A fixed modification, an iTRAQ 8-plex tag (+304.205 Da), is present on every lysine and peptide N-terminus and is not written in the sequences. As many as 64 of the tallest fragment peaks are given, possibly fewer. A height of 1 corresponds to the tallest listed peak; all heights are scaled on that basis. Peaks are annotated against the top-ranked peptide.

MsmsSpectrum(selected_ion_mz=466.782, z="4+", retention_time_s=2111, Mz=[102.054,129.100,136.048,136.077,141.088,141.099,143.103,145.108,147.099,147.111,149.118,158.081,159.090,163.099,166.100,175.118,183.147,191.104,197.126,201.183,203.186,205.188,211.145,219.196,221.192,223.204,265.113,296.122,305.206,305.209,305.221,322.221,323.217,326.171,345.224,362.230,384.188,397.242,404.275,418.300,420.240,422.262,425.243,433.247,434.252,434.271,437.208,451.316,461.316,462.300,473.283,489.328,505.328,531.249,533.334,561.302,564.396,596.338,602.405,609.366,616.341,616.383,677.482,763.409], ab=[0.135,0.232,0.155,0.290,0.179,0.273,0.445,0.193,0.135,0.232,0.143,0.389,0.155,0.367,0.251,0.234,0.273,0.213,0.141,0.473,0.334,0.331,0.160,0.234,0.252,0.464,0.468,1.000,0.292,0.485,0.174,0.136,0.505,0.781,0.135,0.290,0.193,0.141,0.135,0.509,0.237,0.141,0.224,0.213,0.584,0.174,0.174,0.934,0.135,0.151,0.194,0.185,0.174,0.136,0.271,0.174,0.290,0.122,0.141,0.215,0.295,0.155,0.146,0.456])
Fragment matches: 451.32 -> y1+ +K | 564.40 -> y2+ +I | 677.48 -> y3+ +L | 434.25 -> b1+ +E | 763.41 -> b4+ +VTE | 505.33 -> a2+ | 102.05 -> imm(E) | 305.21 -> tag ion
Peptide: EVTEPLDVLIK
Chance of being right: 99%
Calculated mass: 1863.1178 Da
Backbone bonds with an ion: 5 of 10
Protein match: Enolase (eno, A0A097QRX4)
Protein's organism: Thermococcus eurythermalis
Neutral mass: 1863.099 Da

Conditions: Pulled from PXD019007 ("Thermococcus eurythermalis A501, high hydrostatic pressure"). The origin of the sample is Thermococcus eurythermalis. Digestion: trypsin. The peptides were measured on TripleTOF 5600.